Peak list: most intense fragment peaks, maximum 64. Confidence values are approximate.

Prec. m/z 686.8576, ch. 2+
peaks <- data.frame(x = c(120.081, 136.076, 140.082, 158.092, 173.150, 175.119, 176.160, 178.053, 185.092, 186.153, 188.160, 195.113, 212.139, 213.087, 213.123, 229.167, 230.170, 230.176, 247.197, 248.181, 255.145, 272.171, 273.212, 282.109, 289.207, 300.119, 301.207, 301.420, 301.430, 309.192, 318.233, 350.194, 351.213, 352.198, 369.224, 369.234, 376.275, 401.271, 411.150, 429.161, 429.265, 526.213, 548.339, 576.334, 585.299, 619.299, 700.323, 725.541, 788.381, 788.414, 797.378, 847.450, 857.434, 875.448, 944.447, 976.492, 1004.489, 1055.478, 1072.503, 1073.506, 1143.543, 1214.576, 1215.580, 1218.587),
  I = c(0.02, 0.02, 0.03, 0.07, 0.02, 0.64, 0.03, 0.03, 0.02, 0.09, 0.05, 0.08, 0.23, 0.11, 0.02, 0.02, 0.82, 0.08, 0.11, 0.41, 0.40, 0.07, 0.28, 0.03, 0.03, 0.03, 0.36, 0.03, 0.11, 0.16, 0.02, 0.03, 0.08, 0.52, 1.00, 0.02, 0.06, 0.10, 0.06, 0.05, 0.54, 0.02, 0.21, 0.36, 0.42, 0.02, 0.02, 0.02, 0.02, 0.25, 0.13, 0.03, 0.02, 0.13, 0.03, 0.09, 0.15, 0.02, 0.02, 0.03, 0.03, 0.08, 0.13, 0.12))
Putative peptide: (tmt)-AQFPDSEPPR
Match probability: 99%
Mods: a TMT 6/10/11-plex tag on the N-terminus
Formula: C58[13C]4H94N15[15N]O19
Calculated monoisotopic mass: 1371.6986 Da
Share of listed intensity explained: 77%
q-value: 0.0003
Precursor neutral mass: 1371.701 Da
Order not shown by the fragments: none
Peak labels:
* 175.119 = y1
* 272.171 = y2
* 369.224 = y3
* 585.299 = y5
* 700.323 = y6
* 797.378 = y7
* 944.447 = y8
* 1072.503 = y9
* 301.207 = b1
* 429.265 = b2
* 576.334 = b3
* 788.414 = b5
* 875.448 = b6
* 1004.489 = b7
* 158.092 = y1-17
* 255.145 = y2-17
* 351.213 = y3-18
* 352.198 = y3-17
* 1055.478 = y9-17
* 857.434 = b6-18
* 273.212 = a1
* 401.271 = a2
* 548.339 = a3
* 847.450 = a6
* 976.492 = a7
* 185.092 = internal-PD-28
* 195.113 = internal-PP
* 213.087 = internal-PD
* 282.109 = internal-PDS-18
* 300.119 = internal-PDS
* 429.161 = internal-PDSE
* 526.213 = internal-PDSEP
* 120.081 = Imm-F
* 230.170 = tag ion

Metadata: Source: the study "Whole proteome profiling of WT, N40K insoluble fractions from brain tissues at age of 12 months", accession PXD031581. Organism of origin: Mus musculus. The sample: run type: fraction series; material: hippocampus; time: 12 months of age; extract: RIPA-insoluble fraction (8 M urea, 2% SDS); tmt mix: wild type and N40K transgenic; fraction: 29. Protease: trypsin. Measured on Q Exactive HF (HCD).